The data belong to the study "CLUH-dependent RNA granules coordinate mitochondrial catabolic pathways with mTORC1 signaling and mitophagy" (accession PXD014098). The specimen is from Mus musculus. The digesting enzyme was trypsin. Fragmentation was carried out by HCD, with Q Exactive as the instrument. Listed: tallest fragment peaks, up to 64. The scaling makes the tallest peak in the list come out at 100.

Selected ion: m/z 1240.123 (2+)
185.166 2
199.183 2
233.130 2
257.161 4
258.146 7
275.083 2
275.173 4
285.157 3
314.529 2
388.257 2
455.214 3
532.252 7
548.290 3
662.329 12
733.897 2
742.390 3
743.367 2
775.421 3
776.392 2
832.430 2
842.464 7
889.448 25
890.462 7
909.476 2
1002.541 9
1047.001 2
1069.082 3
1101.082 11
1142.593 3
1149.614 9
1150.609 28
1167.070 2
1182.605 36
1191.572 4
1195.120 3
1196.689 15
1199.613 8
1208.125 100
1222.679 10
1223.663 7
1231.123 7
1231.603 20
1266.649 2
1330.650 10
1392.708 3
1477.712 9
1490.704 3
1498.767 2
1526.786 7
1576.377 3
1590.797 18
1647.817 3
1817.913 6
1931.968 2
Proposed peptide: DYPRPIM[Oxidation]PNMVFIGGINC[Carbamidomethyl]LQK, probability 0.70 / DYPRPIMPNM[Oxidation]VFIGGINC[Carbamidomethyl]LQK, probability 0.30
The peaks do not settle the modification site.
Measured neutral mass: 2478.231 Da
Peak labels (top candidate): 275.173: y2 | 388.257: y3 | 548.290: y4 | 662.329: y5 | 775.421: y6 | 832.430: y7 | 889.448: y8 | 1002.541: y9 | 1149.614: y10 | 1101.082: y19²⁺ | 1182.605: y20²⁺ | 532.252: b4 | 742.390: b6 | 1330.650: b11 | 1477.712: b12 | 1590.797: b13 | 1647.817: b14 | 1817.913: b16 | 1931.968: b17 | 1167.070: b20²⁺ | 257.161: y2-H2O | 258.146: y2-NH3 | 1069.082: y19-CH4SO²⁺ | 1150.609: y20-CH4SO²⁺ | 1526.786: b13-CH4SO | 1208.125: p-CH4SO²⁺ | 1231.123: p-H2O²⁺ | 1231.603: p-NH3²⁺ | 275.083: internal NC[Carbamidomethyl] | 285.157: internal GIN